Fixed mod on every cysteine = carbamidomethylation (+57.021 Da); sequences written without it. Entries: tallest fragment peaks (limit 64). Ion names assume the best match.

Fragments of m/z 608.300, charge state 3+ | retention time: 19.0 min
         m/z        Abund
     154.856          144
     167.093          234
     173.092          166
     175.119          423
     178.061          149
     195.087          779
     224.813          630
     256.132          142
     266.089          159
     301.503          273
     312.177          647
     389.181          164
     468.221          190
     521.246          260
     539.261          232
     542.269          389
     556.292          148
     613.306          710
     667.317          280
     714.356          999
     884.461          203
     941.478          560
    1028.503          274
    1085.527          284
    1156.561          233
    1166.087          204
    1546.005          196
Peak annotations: 175.119: y1 +R | 312.177: y2 +H | 542.269: y4 +TE | 613.306: y5 +A | 714.356: y6 +T | 884.461: y8 +GL | 941.478: y9 +G | 1028.503: y10 +S | 1085.527: y11 +G | 1156.561: y12 +A | 195.087: b2 +GH | 468.221: b5 +TAT | 539.261: b6 +A | 667.317: b7 +Q | 521.246: b6-H2O | 389.181: b9-H2O^2 | 167.093: a2 | 173.092: internal TA
Proposed sequence: GHTATAQAGSGGLTATEHR (confident, 99%)
PTMs: none; Cleavages seen: 13 of 18; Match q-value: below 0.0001; Source protein: Insulinase family protein (OGH68_27895, A0ABY6ID21); Protein positions: 2-20; Neutral mass: 1821.878 Da; Residues the ladder does not order: G1-H2, T3-T5, G12-L13, T16-E17

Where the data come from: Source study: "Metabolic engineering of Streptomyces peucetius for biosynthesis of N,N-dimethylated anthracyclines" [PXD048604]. Organism of origin: Streptomyces peucetius subsp. caesius. The digestion used trypsin. Fragment spectra were generated by HCD and measured on Q Exactive HF.